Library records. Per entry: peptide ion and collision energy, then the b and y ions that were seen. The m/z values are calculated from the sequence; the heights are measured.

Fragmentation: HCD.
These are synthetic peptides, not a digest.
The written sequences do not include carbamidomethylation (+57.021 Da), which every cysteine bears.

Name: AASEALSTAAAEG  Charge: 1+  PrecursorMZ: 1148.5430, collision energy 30
143.081  0.09 = b2+
359.156  0.61 = b4+
430.193  1.00 = b5+
519.241  0.09 = y6+
543.277  0.89 = b6+
630.309  0.23 = b7+
731.357  0.30 = b8+
802.394  0.36 = b9+
873.431  0.27 = b10+

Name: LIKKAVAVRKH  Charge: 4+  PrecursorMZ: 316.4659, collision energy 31
156.077  1.00 = y1+
227.175  0.03 = b2+
242.186  0.11 = b4++
270.174  0.04 = y4++
284.172  0.04 = y2+
305.693  0.30 = y5++
346.229  0.30 = y9+++
355.227  0.21 = y6++
383.924  0.23 = y10+++
390.746  0.28 = y7++
440.273  0.13 = y3+
454.793  0.84 = y8++
518.841  0.41 = y9++
539.341  0.26 = y4+
610.378  0.74 = y5+
709.447  0.44 = y6+
780.484  0.68 = y7+
908.579  0.07 = y8+

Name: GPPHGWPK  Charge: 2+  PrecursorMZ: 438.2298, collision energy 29
147.113  0.06 = y1+
155.081  0.47 = b2+
244.166  0.30 = y2+
252.134  0.04 = b3+
312.666  0.06 = y5++
316.651  0.01 = b6++
361.193  0.12 = y6++
365.177  0.02 = b7++
389.193  0.05 = b4+
409.719  0.16 = y7++
430.245  0.05 = y3+
446.215  0.03 = b5+
487.266  0.21 = y4+
624.325  0.19 = y5+
632.294  0.15 = b6+
721.378  1.00 = y6+
729.347  0.02 = b7+

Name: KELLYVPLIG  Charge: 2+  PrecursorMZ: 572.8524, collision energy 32
189.123  0.34 = y2+
258.145  0.02 = b2+
371.229  0.05 = b3+
373.726  0.06 = b6++
399.260  0.13 = y4+
422.252  0.06 = b7++
484.313  0.04 = b4+
498.329  0.02 = y5+
647.376  0.18 = b5+
746.445  1.00 = b6+
843.497  0.07 = b7+
956.582  0.80 = b8+

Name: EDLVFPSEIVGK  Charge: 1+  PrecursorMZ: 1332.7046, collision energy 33
204.134  0.04 = y2+
245.077  0.08 = b2+
303.203  0.12 = y3+
358.161  0.27 = b3+
416.287  0.12 = y4+
457.229  0.22 = b4+
545.329  0.05 = y5+
604.298  0.13 = b5+
729.414  1.00 = y7+
876.483  0.38 = y8+
917.425  0.08 = b8+
1030.509  0.06 = b9+
1088.635  0.06 = y10+

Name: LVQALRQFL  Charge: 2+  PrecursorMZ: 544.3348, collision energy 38
132.102  0.08 = y1+
213.160  0.17 = b2+
279.170  0.04 = y2+
341.218  0.11 = b3+
407.229  0.02 = y3+
412.255  0.03 = b4+
563.330  0.16 = y4+
676.414  0.25 = y5+
681.441  0.06 = b6+
747.451  0.61 = y6+
809.499  0.05 = b7+
875.510  1.00 = y7+
974.578  0.14 = y8+

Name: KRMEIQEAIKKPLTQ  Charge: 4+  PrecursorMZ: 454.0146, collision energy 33
147.076  1.00 = y1+
248.124  0.32 = y2+
273.147  0.04 = b4++
285.203  0.02 = b2+
329.689  0.15 = b5++
357.729  0.04 = y6++
393.718  0.12 = b6++
414.271  0.03 = y7++
416.244  0.01 = b3+
452.599  0.02 = b11+++
484.950  0.03 = b12+++
493.758  0.16 = b8++
514.311  0.07 = y9++
522.645  0.03 = b13+++
545.286  0.09 = b4+
550.300  0.03 = b9++
556.327  0.06 = b14+++
562.319  0.07 = y14+++
578.340  0.06 = y10++
586.356  0.09 = y5+
614.348  0.02 = b10++
634.882  0.03 = y11++
658.370  0.06 = b5+
678.395  0.02 = b11++
714.451  0.09 = y6+
786.429  0.02 = b6+
827.535  0.02 = y7+
915.472  0.02 = b7+
986.509  0.02 = b8+

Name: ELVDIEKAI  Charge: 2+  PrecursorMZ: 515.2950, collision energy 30
132.102  0.30 = y1+
203.139  0.16 = y2+
243.134  0.70 = b2+
331.234  0.33 = y3+
342.202  0.04 = b3+
394.232  0.12 = y7++
457.229  0.19 = b4+
460.277  0.40 = y4+
573.361  0.29 = y5+
688.388  1.00 = y6+
787.456  0.57 = y7+
898.488  0.10 = b8+